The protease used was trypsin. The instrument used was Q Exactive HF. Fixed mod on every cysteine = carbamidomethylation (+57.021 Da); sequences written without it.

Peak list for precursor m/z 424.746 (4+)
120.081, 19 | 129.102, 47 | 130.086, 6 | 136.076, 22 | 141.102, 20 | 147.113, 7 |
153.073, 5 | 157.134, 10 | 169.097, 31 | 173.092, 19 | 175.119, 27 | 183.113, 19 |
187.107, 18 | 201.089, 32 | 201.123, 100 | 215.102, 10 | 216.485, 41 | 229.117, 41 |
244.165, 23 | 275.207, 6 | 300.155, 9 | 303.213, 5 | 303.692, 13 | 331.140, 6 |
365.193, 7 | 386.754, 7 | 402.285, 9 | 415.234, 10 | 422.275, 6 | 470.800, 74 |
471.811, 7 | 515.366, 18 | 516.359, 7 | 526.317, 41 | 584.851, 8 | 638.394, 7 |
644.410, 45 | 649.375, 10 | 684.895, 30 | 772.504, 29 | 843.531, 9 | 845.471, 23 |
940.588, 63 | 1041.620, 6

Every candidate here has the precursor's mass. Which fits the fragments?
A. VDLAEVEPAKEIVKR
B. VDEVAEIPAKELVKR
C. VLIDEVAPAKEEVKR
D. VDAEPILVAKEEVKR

A

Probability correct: 99%
Peak assignments: int. DL-CO 201.123 | y8^2+ 470.800 | y8 940.588 | y5 644.410 | int. DL 229.117 | y9-H2O^2+ 526.317 | int. AE 201.089 | int. PA 169.097 | y12^2+ 684.895 | y6 772.504 | y1 175.119 | int. PA-CO 141.102 | int. AE-CO 173.092 | a2 187.107 | y4 515.366 | b2 215.102 | y11^2+ 649.375 | int. DLA 300.155 | y7 843.531 | y3 402.285 | y10^2+ 584.851 | y6^2+ 386.754 | y7^2+ 422.275 | y2 303.213